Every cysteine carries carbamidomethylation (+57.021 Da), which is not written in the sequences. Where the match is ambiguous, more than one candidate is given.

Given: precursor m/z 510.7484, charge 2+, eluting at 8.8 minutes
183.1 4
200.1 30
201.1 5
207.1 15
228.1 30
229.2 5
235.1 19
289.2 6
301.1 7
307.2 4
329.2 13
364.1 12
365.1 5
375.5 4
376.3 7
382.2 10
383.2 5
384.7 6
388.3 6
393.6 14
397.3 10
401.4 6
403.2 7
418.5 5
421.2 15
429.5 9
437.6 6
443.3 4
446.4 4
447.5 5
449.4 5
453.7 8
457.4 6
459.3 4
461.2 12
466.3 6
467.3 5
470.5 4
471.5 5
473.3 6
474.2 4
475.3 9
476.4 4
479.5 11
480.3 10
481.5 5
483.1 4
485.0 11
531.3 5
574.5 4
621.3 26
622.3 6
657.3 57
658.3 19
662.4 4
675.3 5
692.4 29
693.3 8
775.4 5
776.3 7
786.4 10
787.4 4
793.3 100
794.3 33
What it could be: {"NLTAMNSNR": 0.99}
Molecular formula: C39H69N15O15S; Error: +0.4 ppm; Matched intensity: 47%; Bond coverage: 6 of 8; Observed mass: 1019.482 Da; Order taken from the database: N1-L2, N8-R9
Annotated peaks: 200.1 is a2, 228.1 is b2, 289.2 is y2, 301.1 is a3, 329.2 is b3, 376.3 is y3, 382.2 is b4-H2O, 397.3 is y7(2+), 531.3 is b5, 621.3 is y5, 622.3 is y5 iso1, 675.3 is y6-NH3, 692.4 is y6, 693.3 is y6 iso1, 775.4 is y7-H2O, 776.3 is y7-NH3, 793.3 is y7, 794.3 is y7 iso1

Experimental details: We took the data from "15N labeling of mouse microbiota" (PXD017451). Recorded for this sample: organism: Mus musculus gut microbiota; material: stool; treatment: 15N-labelled diet; mixture: labelled sample plus unlabelled day 0 reference. Protease: trypsin. Measured on LTQ Orbitrap Elite (CID). Fragment m/z values are accurate only to about 0.5.